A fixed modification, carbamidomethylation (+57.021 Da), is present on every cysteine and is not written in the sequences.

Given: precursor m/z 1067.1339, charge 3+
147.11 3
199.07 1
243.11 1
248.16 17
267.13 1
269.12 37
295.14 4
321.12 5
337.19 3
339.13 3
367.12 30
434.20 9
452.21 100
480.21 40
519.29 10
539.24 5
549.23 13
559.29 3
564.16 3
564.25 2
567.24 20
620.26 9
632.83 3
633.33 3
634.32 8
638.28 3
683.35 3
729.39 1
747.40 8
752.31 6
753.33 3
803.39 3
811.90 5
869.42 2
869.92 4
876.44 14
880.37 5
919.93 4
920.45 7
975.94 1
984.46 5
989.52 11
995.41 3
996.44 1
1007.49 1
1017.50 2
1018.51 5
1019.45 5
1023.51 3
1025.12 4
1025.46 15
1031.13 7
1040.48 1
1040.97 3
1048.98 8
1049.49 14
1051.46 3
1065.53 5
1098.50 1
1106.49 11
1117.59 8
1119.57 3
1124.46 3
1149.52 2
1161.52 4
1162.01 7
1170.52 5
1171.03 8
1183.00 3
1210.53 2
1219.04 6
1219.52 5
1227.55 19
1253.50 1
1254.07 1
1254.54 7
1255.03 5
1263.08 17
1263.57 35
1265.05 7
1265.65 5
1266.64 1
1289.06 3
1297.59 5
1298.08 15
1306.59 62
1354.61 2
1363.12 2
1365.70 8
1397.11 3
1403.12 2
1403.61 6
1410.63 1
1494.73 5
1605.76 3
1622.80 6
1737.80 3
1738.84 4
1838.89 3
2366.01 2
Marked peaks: 147.11: y1 +K | 248.16: y2 +T | 519.29: y4 +RD | 634.32: y5 +D | 747.40: y6 +I | 876.44: y7 +E | 989.52: y8 +L | 1117.59: y9 +Q | 559.29: y9²⁺ | 632.83: y10²⁺ +F | 1365.70: y11 +T | 683.35: y11²⁺ | 1494.73: y12 +E | 1622.80: y13 +Q | 811.90: y13²⁺ | 869.42: y14²⁺ +D | 1838.89: y15 +T | 984.46: y16²⁺ +E | 1048.98: y17²⁺ +E | 1106.49: y18²⁺ +D | 1170.52: y19²⁺ +Q | 1227.55: y20²⁺ +N | 1306.59: y22²⁺ +SA | 1363.12: y23²⁺ +L | 729.39: y6-H2O | 1605.76: y13-NH3 | 803.39: y13-NH3²⁺ | 975.94: y16-NH3²⁺ | 1040.48: y17-NH3²⁺ | 1161.52: y19-H2O²⁺ | 1162.01: y19-NH3²⁺ | 1219.04: y20-NH3²⁺ | 1254.07: y21-H2O²⁺ | 1254.54: y21-NH3²⁺ | 1298.08: y22-NH3²⁺ | 1354.61: y23-NH3²⁺ | 633.33: y10²⁺ isotope | 869.92: y14²⁺ isotope | 1040.97: y17-NH3²⁺ isotope | 1049.49: y17²⁺ isotope | 1171.03: y19²⁺ isotope
Possible peptides:
1. [Carbamyl]-QGMDLSANQDEETDQETFQLEIDRDTK (prob. 99%)
PTMs: carbamylation on the N-terminus
Molecular formula: C129H203N37O56S
Monoisotopic mass: 3198.3895 Da
Precursor mass error: -3.0 ppm
Share of listed intensity explained: 39%
Cleavages seen: 21 of 26
Source protein: Fascin (FSCN1, Q16658)
Residues: 277-303
Taxon: Homo sapiens
Measured neutral mass: 3198.380 Da

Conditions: Biological source: Homo sapiens. The sample: strain: NB4; material: cells; medium: RPMI-1640; method: label-free nanoLC-MS/MS, Q Exactive, Top10 HCD. Proteins were subjected to digestion with trypsin. How were the ions fragmented? By HCD.